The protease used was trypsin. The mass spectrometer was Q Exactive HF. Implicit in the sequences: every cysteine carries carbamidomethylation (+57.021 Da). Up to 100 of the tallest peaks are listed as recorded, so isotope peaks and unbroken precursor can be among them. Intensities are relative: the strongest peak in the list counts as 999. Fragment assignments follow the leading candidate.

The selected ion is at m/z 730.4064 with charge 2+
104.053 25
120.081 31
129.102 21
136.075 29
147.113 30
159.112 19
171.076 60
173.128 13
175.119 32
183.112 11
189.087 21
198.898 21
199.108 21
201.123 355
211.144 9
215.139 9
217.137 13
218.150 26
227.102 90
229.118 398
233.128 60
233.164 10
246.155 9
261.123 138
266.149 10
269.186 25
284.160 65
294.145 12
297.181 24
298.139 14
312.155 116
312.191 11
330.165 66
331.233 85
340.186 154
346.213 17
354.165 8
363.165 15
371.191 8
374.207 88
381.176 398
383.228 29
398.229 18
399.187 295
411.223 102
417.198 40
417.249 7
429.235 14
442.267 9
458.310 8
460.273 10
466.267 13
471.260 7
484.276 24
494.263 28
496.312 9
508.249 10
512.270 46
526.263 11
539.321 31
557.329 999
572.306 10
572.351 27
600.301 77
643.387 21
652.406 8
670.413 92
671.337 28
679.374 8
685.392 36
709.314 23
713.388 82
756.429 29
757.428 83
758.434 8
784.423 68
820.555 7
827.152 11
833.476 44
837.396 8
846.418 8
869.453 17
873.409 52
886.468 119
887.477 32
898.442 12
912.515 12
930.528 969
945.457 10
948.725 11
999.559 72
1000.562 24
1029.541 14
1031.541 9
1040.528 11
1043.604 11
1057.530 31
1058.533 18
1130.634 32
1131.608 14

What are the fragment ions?
129.102 y1-H2O, 136.075 Y immonium, 147.113 y1, 171.076 internal TS-H2O, 189.087 internal TS, 199.108 internal PE-CO, 201.123 a2, 211.144 internal IP, 215.139 internal LT, 218.150 y2, 227.102 internal PE, 229.118 b2, 233.128 internal PY-CO, 261.123 internal PY, 312.155 b3-H2O, 330.165 b3, 331.233 y3, 340.186 internal IPE, 374.207 internal IPY, 399.187 b4-H2O, 411.223 internal PELA, 417.198 b4, 442.267 y4-H2O, 460.273 y4, 471.260 internal PYIP, 512.270 b5-H2O, 539.321 y5-H2O, 557.329 y5, 600.301 internal PYIPE, 652.406 y6-H2O, 670.413 y6, 713.388 internal PYIPEL, 833.476 y7, 912.515 y8-H2O, 930.528 y8, 1043.604 y9, 1130.634 y10

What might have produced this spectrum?
* DLTSIPYIPELAK, confident

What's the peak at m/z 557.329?
m/z 557.329 = y5; the last 5 residues (PELAK), charge 1+.

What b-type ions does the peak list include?
b2, b3 and b4.

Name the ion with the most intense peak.
Assignment for m/z 557.329: y5, i.e. the last 5 residues (PELAK), charge 1+.

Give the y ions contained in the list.
y1, y2, y3, y4, y5, y6, y7, y8, y9 and y10.